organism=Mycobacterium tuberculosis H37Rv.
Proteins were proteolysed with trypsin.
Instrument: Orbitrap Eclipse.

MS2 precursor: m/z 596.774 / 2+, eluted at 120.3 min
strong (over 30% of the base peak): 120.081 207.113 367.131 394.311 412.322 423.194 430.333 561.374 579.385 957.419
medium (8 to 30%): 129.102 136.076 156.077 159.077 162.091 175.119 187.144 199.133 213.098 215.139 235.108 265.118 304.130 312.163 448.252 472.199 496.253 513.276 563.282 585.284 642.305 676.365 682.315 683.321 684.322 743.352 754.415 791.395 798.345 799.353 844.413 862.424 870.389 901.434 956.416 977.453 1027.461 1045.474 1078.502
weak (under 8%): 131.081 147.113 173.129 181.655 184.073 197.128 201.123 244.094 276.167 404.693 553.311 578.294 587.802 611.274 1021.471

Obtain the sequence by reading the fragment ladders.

Precursor at m/z 596.774 and 2+, hence neutral mass 1191.533 Da.

y series, C-terminal end first, starting from the mass of water plus a proton (19.018):
y1 156.077: +137.059 = H
y2 213.098: +57.021 = G
y3 312.163: +99.065 = V
y4 472.199: +160.036 = C(+57.02)
y5 585.284: +113.085 = L/I
y6 642.305: +57.021 = G
y7 743.352: +101.047 = T
y9 901.434: +158.082 = possibly A + S, or G + T
y11 1045.474: +144.040 = possibly G + S
Intact peptide (MH+) less the final y ion: 147.07 = F

From these steps alone: F(144.040 Da)(158.082 Da)TGLC(cam)VGH. L = Leu or Ile.

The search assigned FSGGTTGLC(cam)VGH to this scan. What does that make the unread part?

The gap of 144.040 is SG, calculated 144.053.
The gap of 158.082 is GT, calculated 158.069.
Total: 1191.534 Da calculated, 1191.533 Da from the precursor.

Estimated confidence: near certain, 99%
Fragment matches:
- 120.081: immonium F
- 156.077: y1
- 207.113: a2
- 213.098: y2
- 235.108: b2
- 312.163: y3
- 472.199: y4
- 585.284: y5
- 642.305: y6
- 743.352: y7
- 901.434: y9
- 1027.461: y11-H2O
- 1045.474: y11